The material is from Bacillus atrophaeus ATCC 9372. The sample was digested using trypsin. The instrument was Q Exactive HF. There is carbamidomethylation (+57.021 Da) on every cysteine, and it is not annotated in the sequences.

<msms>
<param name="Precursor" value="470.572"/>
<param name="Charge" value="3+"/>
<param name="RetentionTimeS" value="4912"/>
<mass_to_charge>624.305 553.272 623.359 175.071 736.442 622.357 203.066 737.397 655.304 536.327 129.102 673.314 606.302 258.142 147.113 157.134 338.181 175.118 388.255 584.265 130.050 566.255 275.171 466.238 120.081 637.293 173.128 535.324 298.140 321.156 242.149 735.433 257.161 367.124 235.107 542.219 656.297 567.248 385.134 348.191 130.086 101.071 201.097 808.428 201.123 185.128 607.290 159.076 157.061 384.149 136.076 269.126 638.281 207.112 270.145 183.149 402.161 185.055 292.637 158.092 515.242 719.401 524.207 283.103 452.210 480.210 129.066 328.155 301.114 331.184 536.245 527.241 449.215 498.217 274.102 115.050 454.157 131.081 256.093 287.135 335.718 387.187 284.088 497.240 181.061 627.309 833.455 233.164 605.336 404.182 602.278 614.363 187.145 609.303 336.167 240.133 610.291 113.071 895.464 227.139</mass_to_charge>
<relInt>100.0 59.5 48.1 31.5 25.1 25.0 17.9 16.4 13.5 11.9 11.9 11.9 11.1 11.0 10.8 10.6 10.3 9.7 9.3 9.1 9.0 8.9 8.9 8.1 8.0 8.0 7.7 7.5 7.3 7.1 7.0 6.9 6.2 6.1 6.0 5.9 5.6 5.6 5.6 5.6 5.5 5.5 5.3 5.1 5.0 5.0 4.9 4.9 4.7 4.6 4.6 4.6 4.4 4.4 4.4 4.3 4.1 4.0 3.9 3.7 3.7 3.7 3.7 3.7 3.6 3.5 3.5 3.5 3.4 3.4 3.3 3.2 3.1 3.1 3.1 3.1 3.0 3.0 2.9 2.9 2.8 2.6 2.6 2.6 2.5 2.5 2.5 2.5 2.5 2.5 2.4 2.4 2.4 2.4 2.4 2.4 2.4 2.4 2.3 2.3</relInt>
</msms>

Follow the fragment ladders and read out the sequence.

From precursor m/z 470.572 and charge 3+, the neutral mass comes to 1408.694 Da.

Reading the y ions from the C-terminus, with water plus a proton (19.018) as the start:
y1 175.118: +156.100 = R
y2 338.181: +163.063 = Y
y3 466.238: +128.057 = Q
y4 553.272: +87.034 = S
y5 624.305: +71.033 = A
y6 737.397: +113.092 = L/I
y7 808.428: +71.031 = A
y8 895.464: +87.036 = S
Difference between MH+ and the last y ion: 514.24 = residues left unassigned

In the b series, reading runs from the N-terminus and begins at a proton (1.007):
b(n) 301.114: +300.107 = a gap that could be H + Y, or N + W
b(n) 402.161: +101.047 = T
b(n) 515.242: +113.081 = L/I
b(n) 602.278: +87.036 = S
b(n) 673.314: +71.036 = A

Together the steps give [gap 300.107]TLSALASQYR, with each open stretch written as its mass. L is written for L/I.

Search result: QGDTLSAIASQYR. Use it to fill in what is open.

300.107 = QGD (calculated 300.107)
Total: 1408.695 Da calculated, 1408.694 Da from the precursor.

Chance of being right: 0.99
Annotation:
- 175.118: y1
- 338.181: y2
- 466.238: y3
- 553.272: y4
- 624.305: y5
- 737.397: y6
- 808.428: y7
- 895.464: y8
- 301.114: b3
- 402.161: b4
- 515.242: b5
- 602.278: b6
- 673.314: b7
- 321.156: y2-NH3
- 449.215: y3-NH3
- 536.245: y4-NH3
- 606.302: y5-H2O
- 607.290: y5-NH3
- 283.103: b3-H2O
- 284.088: b3-NH3
- 384.149: b4-H2O
- 385.134: b4-NH3
- 497.240: b5-H2O
- 498.217: b5-NH3
- 584.265: b6-H2O
- 655.304: b7-H2O
- 656.297: b7-NH3
- 101.071: a1
- 158.092: a2
- 131.081: int SA-CO
- 157.134: int AI-CO
- 159.076: int SA
- 173.128: int LS-CO
- 185.128: int AI
- 201.123: int LS
- 256.093: int GDT-H2O
- 269.126: int ASQ-H2O
- 274.102: int GDT
- 287.135: int ASQ
- 387.187: int GDTL
- 136.076: immonium Y